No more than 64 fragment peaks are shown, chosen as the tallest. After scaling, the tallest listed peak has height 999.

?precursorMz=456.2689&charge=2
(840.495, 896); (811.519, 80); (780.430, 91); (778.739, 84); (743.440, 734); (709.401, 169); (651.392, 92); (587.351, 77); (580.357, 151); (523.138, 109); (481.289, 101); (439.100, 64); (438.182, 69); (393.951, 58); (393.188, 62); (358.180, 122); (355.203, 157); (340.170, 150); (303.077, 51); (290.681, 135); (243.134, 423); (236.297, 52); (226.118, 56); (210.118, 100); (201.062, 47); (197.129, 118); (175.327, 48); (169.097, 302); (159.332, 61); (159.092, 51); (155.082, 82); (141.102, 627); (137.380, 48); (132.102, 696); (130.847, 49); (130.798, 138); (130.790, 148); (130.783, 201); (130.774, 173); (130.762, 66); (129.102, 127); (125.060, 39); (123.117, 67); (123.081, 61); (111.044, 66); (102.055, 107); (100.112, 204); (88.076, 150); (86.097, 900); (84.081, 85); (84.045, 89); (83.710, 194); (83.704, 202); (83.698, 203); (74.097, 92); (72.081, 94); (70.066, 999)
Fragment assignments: 132.102 [y1+ +L] | 587.351 [y5+] | 743.440 [y7+ +GV] | 840.495 [y8+ +P] | 169.097 [b2+ +AP] | 226.118 [b3+ +G] | 481.289 [b5+ +VR] | 651.392 [b7+ +AV] | 780.430 [b8+ +E] | 243.134 [y2-H2O+] | 141.102 [a2+] | 155.082 [internal PG] | 580.357 [internal PGVRAV] | 70.066 [immonium P] | 72.081 [immonium V] | 84.045 [immonium E-H2O] | 86.097 [immonium L/I] | 102.055 [immonium E]
Candidates:
- APGVRAVEL - very likely, 95%
Monoisotopic mass: 910.5236 Da
Share of listed intensity explained: 61%
Bonds covered: 7 of 8
From protein: E3 ubiquitin-protein ligase RNF114 (RNF114, Q9Y508)
Residues: 72-80
Taxon: Homo sapiens
Neutral mass: 910.523 Da
Residues the ladder does not order: A6-V7

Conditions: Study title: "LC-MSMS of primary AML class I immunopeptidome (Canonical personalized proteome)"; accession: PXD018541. Species: Homo sapiens. These peptides were analyzed without prior protease digestion. Instrument of acquisition: Q Exactive HF.